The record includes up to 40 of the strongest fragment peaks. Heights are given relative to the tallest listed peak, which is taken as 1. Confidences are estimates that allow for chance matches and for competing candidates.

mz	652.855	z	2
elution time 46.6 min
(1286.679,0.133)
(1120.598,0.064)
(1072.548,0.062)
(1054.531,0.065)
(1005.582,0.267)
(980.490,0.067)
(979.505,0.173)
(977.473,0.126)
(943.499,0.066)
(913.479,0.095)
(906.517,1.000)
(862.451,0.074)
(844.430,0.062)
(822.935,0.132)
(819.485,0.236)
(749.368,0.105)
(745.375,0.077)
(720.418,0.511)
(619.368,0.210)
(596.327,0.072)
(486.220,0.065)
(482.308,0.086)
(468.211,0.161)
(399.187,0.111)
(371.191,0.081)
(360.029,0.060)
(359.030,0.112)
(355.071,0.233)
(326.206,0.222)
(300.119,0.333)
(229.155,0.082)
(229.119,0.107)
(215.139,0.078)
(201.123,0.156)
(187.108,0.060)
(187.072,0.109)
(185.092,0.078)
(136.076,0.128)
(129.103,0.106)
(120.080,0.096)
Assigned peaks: 229.155 (y2) | 326.206 (y3) | 482.308 (y4) | 619.368 (y5) | 720.418 (y6) | 819.485 (y7) | 906.517 (y8) | 1005.582 (y9) | 596.327 (y11 2+) | 185.092 (b2) | 300.119 (b3) | 399.187 (b4) | 486.220 (b5) | 979.505 (b9) | 468.211 (b5-H2O) | 371.191 (a4) | 187.072 (internal AD) | 187.108 (internal VS) | 201.123 (internal VT)
Best hit: [Acetyl]-AADVSVTHRPPL
Conf.: almost certain, 99%
Other possibilities: none
Modifications: acetylation on the N-terminus | Calculated monoisotopic mass: 1303.6884 Da | Matched intensity: 66% | Species: Homo sapiens | Neutral mass: 1303.695 Da | Residues whose order the peaks leave open: P11-L12

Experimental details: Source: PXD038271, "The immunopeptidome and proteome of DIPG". Sample organism: Homo sapiens. Recorded for this sample: strain: SU-DIPG35; material: cultured cells; health: diffuse intrinsic pontine glioma; medium: tumor stem medium; extract: HLA-A2 peptide pull-down (BB7.2); method: Q Exactive Plus, nanoLC-MS/MS DDA. Protease: none.